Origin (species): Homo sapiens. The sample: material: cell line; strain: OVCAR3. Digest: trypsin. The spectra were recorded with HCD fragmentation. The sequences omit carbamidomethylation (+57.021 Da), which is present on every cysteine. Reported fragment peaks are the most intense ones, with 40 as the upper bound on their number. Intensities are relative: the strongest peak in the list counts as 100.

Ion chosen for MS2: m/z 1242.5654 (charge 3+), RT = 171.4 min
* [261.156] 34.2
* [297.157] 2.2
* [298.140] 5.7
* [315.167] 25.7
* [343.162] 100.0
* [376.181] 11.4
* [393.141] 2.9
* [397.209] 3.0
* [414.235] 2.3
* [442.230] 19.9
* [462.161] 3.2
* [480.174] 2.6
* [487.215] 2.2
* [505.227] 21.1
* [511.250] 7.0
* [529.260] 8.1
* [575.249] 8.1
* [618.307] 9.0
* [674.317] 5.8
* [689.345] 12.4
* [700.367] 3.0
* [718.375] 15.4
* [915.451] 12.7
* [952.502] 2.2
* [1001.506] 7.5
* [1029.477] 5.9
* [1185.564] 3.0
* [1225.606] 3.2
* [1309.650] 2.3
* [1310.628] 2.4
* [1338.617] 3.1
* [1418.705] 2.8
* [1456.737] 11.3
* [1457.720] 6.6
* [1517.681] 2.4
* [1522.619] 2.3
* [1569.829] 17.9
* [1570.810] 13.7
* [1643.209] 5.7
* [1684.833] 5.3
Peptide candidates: {"DNIVSYNDEGGGEEDTQAFDIGTLRNPEAIEDNK": "very high"}
Modifications: none | Precursor mass error: +3.5 ppm | Bonds covered: 17 of 33 | From protein: Cadherin-6 (CDH6, P55285) | Position in protein: 654-687 | Precursor neutral mass: 3724.674 Da | Order not fixed by the main ion series: D1-I3, N7-E9, G10-F19, T23-L24, P27-E28, N33-K34
Ion assignments: 261.156 = y2; 376.181 = y3; 505.227 = y4; 618.307 = y5; 689.345 = y6; 915.451 = y8; 1029.477 = y9; 1185.564 = y10; 700.367 = y12++; 1456.737 = y13; 1569.829 = y14; 1684.833 = y15; 1338.617 = y25++; 1517.681 = y28++; 343.162 = b3; 442.230 = b4; 529.260 = b5; 487.215 = y4-H2O; 511.250 = b5-H2O; 674.317 = b6-H2O; 315.167 = a3; 414.235 = a4; 298.140 = internal-PEA; 393.141 = internal-YND; 480.174 = internal-SYND